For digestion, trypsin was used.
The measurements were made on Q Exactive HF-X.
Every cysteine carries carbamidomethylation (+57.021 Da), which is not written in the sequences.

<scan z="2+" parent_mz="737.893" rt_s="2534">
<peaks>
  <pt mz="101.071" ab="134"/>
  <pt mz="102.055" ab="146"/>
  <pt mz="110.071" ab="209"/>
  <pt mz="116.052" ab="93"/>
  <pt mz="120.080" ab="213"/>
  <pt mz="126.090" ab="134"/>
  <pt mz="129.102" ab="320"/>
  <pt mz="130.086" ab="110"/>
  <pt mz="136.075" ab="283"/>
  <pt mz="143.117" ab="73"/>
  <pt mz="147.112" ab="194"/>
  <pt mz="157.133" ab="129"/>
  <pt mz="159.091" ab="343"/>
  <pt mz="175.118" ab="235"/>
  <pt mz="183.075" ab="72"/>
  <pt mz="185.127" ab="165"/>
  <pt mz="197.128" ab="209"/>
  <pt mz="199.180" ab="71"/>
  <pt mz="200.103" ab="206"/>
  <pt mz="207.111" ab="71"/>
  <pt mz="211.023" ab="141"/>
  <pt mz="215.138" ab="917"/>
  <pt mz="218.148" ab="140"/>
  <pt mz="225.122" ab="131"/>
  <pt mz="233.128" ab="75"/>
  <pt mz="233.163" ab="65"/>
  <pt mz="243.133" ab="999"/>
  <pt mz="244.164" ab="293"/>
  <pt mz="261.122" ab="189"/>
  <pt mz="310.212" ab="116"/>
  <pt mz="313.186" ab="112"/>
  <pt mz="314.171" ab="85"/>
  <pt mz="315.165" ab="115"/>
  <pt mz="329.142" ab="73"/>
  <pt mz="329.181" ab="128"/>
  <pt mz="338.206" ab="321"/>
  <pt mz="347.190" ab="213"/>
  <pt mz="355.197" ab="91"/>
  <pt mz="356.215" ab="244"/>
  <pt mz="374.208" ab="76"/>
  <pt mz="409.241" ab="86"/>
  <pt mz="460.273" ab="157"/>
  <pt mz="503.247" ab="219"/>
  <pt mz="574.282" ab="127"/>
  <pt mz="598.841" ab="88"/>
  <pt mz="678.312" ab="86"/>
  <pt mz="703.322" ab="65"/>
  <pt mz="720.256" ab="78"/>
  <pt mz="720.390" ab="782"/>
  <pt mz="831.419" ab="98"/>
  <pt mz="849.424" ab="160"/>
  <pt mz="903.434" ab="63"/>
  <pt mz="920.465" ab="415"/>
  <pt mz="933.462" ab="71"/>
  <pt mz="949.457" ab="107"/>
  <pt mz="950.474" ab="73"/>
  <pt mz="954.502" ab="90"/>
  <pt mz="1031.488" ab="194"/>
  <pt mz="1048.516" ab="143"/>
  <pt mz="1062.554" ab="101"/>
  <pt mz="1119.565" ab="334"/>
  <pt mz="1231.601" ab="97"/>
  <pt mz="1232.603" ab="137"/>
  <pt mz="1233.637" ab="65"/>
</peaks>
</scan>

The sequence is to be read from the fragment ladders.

The 2+ precursor ion, m/z 737.893, has neutral mass 1473.771 Da.

Starting from water plus a proton (19.018), the y series reads from the C-terminus:
y1 147.112: +128.094 = K
y2 218.148: +71.036 = A
y3 347.190: +129.042 = E
y4 460.273: +113.083 = L/I
y6 720.390: +260.117 = a mass that would fit L/I + M(+15.99), or P + Y
y7 849.424: +129.034 = E
y8 920.465: +71.041 = A
y9 1048.516: +128.051 = Q
y10 1119.565: +71.049 = A
Delta mass, final y ion to intact peptide (MH+): 355.21 = a gap, not read here

b series from the N-terminal end, starting value H+ (1.007):
b2 243.133: +242.126 = a mass that would fit E + L/I, or K + N
b3 356.215: +113.082 = L/I

Partial sequence: <gap 242.126>LAQAE<gap 260.117>LEAK. Each L may be isoleucine.

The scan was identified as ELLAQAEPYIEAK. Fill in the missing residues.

242.126: EL, 242.127 by calculation
260.117: PY, 260.116 by calculation
Its calculated mass is 1473.772 Da, and the precursor gives 1473.771.

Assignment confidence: almost certain, 99%
Assigned peaks: 243.133: b_2, 215.138: a_2, 720.390: y_6, 920.465: y_8, 1119.565: y_10, 338.206: b_3-H2O, 129.102: y_1-H2O, 136.075: immonium Y, 356.215: b_3, 503.247: EPYI internal, 347.190: y_3, 200.103: AQ internal, 147.112: y_1, 1031.488: y_9-NH3, 261.122: PY internal, 185.127: LA internal, 849.424: y_7, 460.273: y_4, 102.055: a_1, 1048.516: y_9, 218.148: y_2, 101.071: immonium Q, 225.122: b_2-H2O, 157.133: LA-CO internal, 329.181: y_3-H2O, 574.282: PYIEA internal, 313.186: LAQ internal, 130.086: y_1-NH3, 831.419: y_7-H2O, 409.241: b_4-H2O, 314.171: IEA internal, 374.208: PYI internal, 233.128: PY-CO internal, 329.142: QAE internal, 903.434: y_8-NH3